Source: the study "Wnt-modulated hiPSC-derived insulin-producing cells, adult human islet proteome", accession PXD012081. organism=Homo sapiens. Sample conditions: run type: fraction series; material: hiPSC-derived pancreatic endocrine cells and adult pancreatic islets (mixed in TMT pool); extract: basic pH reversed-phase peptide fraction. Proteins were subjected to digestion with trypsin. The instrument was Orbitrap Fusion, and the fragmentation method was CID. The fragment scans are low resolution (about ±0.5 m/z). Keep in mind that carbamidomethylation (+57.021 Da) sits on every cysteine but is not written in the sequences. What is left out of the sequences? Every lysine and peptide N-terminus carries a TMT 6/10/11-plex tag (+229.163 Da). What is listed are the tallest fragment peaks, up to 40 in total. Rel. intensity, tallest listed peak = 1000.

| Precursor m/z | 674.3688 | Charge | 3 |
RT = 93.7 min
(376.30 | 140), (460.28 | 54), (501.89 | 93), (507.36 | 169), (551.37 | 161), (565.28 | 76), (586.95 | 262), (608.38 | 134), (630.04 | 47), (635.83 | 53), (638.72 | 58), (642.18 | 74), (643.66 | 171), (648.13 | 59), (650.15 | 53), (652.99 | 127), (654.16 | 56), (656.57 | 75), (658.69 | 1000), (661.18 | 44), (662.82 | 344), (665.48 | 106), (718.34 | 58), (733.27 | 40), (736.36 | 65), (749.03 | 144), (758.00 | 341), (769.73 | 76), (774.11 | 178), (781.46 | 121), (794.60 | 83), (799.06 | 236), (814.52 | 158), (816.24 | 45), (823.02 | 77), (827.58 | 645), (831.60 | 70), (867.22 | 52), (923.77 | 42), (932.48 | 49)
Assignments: 376.30 [y1 +K] | 507.36 [y2 +M] | 608.38 [y3 +T] | 736.36 [y4 +Q] | 551.37 [b8^2+] | 586.95 [b9^2+ +A] | 643.66 [b10^2+ +L] | 758.00 [b12^2+ +QT] | 831.60 [y5-H2O] | 749.03 [b12-H2O^2+] | 814.52 [b13-H2O^2+]
Potential peptides:
  DLCQAQGVALQTMK (probable)
Modified residues: only the fixed ones
Molecular formula: C80[13C]8H151N21[15N]2O26S2
Calculated mass: 2020.0851 Da
Mass error: -0.3 ppm
Matched intensity: 31%
Backbone bonds with an ion: 6 of 13
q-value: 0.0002
Protein match: Alpha-fetoprotein (AFP, P02771)
Position in protein: 536-549
Residues the ladder does not order: D1-V8